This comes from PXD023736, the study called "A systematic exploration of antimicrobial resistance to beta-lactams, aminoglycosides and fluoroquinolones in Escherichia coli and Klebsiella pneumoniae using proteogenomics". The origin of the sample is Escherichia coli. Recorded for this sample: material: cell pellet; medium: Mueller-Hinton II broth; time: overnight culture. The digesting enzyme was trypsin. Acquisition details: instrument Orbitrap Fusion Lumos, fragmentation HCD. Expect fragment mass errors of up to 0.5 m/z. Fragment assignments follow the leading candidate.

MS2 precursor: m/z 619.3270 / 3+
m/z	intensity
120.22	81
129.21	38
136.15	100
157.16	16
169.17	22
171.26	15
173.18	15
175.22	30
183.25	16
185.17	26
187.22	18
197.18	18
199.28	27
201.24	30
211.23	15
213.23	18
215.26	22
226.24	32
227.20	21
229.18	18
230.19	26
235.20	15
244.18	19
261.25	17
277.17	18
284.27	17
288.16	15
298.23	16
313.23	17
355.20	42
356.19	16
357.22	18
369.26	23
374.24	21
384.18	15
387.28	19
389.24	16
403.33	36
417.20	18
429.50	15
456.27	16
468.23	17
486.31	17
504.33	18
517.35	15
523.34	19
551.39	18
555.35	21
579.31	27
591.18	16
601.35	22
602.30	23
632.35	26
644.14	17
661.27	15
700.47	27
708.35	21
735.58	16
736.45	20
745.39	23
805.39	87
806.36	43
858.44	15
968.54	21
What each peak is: imm(F) 120.22, imm(Y) 136.15, y1 175.22, a3 288.16, b4 387.28, y3 389.24, y6++ 403.33, b5-H2O 468.23, b5 486.31, y4 579.31, y5 708.35, y12++ 735.58, y6 805.39, y6 13C 806.36, y7 968.54
Ranking:
  VDTAVIAAFYPEW[Trp->Kynurenin]LTR [fairly high, 90%]
PTMs: oxidation to kynurenine on W13 | Calculated monoisotopic mass: 1854.9516 Da | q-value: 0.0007 | Protein: Hydrogenase-2 large chain (hybC, P0ACE1) | Measured neutral mass: 1854.959 Da | Order taken from the database: V1-A4, I6-F9, L14-T15